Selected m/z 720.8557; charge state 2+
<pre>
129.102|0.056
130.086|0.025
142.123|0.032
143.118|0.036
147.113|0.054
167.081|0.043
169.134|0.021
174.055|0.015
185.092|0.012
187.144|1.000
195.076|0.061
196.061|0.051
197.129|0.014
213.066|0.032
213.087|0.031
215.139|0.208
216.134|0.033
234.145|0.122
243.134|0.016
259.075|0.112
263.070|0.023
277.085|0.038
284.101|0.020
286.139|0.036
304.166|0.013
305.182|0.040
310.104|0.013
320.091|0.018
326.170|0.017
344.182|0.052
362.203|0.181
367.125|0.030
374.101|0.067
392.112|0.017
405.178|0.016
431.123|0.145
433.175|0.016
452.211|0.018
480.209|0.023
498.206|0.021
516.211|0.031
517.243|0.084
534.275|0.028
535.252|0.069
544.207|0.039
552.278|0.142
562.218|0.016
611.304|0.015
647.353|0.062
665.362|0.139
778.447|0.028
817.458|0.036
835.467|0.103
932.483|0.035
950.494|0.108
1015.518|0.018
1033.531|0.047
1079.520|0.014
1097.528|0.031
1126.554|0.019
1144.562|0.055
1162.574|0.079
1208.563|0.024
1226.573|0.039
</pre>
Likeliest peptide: TIEM[Oxidation]DGLLW[Trp->Kynurenin]GASK [good]
Modified residues: oxidation on M4 and oxidation to kynurenine on W9
Molecular formula: C62H101N15O22S
Theoretical neutral mass: 1439.6966 Da
Error: +0.1 ppm
Share of listed intensity explained: 77%
Protein: Elongation factor 1-beta' (LOC118271654, A0A2H1WH12)
Position in protein: 162-174
Order not fixed by the main ion series: T1-I2
Identified fragments:
<pre>
129.102|0.056 [y(1)-H2O]
130.086|0.025 [y(1)-NH3]
142.123|0.032 [unassigned]
143.118|0.036 [unassigned]
147.113|0.054 [y(1)]
167.081|0.043 [unassigned]
169.134|0.021 [unassigned]
174.055|0.015 [unassigned]
185.092|0.012 [unassigned]
187.144|1.000 [a(2)]
195.076|0.061 [unassigned]
196.061|0.051 [unassigned]
197.129|0.014 [b(2)-H2O]
213.066|0.032 [unassigned]
213.087|0.031 [unassigned]
215.139|0.208 [b(2)]
216.134|0.033 [y(2)-H2O]
234.145|0.122 [y(2)]
243.134|0.016 [internal IE]
259.075|0.112 [internal EM[Oxidation]-H2O]
263.070|0.023 [internal M[Oxidation]D]
277.085|0.038 [internal EM[Oxidation]]
284.101|0.020 [unassigned]
286.139|0.036 [internal DGL]
304.166|0.013 [internal LW[Trp->Kynurenin]]
305.182|0.040 [y(3)]
310.104|0.013 [unassigned]
320.091|0.018 [internal M[Oxidation]DG]
326.170|0.017 [b(3)-H2O]
344.182|0.052 [b(3)]
362.203|0.181 [y(4)]
367.125|0.030 [unassigned]
374.101|0.067 [internal EM[Oxidation]D-H2O]
392.112|0.017 [internal EM[Oxidation]D]
405.178|0.016 [unassigned]
431.123|0.145 [unassigned]
433.175|0.016 [internal M[Oxidation]DGL]
452.211|0.018 [unassigned]
480.209|0.023 [unassigned]
498.206|0.021 [unassigned]
516.211|0.031 [unassigned]
517.243|0.084 [unassigned]
534.275|0.028 [unassigned]
535.252|0.069 [y(5)-NH3]
544.207|0.039 [unassigned]
552.278|0.142 [y(5)]
562.218|0.016 [unassigned]
611.304|0.015 [unassigned]
647.353|0.062 [y(6)-H2O]
665.362|0.139 [y(6)]
778.447|0.028 [y(7)]
817.458|0.036 [y(8)-H2O]
835.467|0.103 [y(8)]
932.483|0.035 [y(9)-H2O]
950.494|0.108 [y(9)]
1015.518|0.018 [unassigned]
1033.531|0.047 [y(10)-CH4SO]
1079.520|0.014 [unassigned]
1097.528|0.031 [y(10)]
1126.554|0.019 [unassigned]
1144.562|0.055 [unassigned]
1162.574|0.079 [y(11)-CH4SO]
1208.563|0.024 [y(11)-H2O]
1226.573|0.039 [y(11)]
</pre>

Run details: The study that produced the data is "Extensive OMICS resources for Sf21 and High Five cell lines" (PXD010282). Species in the dataset: Spodoptera frugiperda and Trichoplusia ni. Sample conditions: strain: Sf21; material: cells; extract: tryptic peptides, high pH reversed-phase prefractionated; method: MaxQuant Andromeda peak list, HCD FTMS. Digestion of the proteins employed trypsin. Processing: isotope clusters collapsed and converted to charge 1; other peaks left as measured.